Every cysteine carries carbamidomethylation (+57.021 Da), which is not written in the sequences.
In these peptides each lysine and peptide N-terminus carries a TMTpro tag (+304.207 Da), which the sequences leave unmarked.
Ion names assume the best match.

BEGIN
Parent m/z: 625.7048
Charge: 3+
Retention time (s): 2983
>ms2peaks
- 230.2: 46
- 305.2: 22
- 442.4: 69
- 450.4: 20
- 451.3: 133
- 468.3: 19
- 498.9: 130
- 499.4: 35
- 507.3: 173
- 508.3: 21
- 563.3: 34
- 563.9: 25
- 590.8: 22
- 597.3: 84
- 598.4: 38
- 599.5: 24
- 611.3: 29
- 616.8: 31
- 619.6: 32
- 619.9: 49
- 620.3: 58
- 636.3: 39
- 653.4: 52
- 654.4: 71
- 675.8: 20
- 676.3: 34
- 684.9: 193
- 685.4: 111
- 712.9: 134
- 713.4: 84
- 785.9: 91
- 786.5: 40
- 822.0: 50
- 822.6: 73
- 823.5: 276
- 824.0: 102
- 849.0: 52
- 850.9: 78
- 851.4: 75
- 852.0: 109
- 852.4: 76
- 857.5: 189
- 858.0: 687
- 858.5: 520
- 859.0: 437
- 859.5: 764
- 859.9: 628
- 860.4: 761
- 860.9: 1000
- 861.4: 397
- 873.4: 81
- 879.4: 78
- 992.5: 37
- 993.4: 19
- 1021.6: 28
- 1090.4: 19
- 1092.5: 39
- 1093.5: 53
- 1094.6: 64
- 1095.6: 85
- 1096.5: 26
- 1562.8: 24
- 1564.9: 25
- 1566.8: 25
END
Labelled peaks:
451.3 y1
442.4 y2²⁺
498.9 y3²⁺
563.3 y4²⁺
620.3 y5²⁺
684.9 y6²⁺
507.3 b2
636.3 b3
879.4 b5
992.5 b6
712.9 b7²⁺
619.9 precursor-H2O³⁺
508.3 b2 isotope
993.4 b6 isotope
Top hit: SDENELKK, fairly high, 90%
Elemental formula: C63[13C]21H142N14[15N]6O26
Mass error: -0.3 ppm
Intensity explained: 13%
Backbone bonds with an ion: 6 of 7
Protein: Lipoprotein (KY5_5145, A0A291QFC6)
Organism: Streptomyces formicae
Precursor neutral mass: 1874.093 Da
Order taken from the database: S1-D2

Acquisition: Origin (species): Streptomyces formicae. Sample details: material: whole-cell biomass; medium: SFM agar; time: 5 days growth. Protease used: trypsin. Tandem mass spectra were obtained on Orbitrap Eclipse by means of CID fragmentation. Low-resolution MS/MS; allow 0.5 m/z on fragment masses.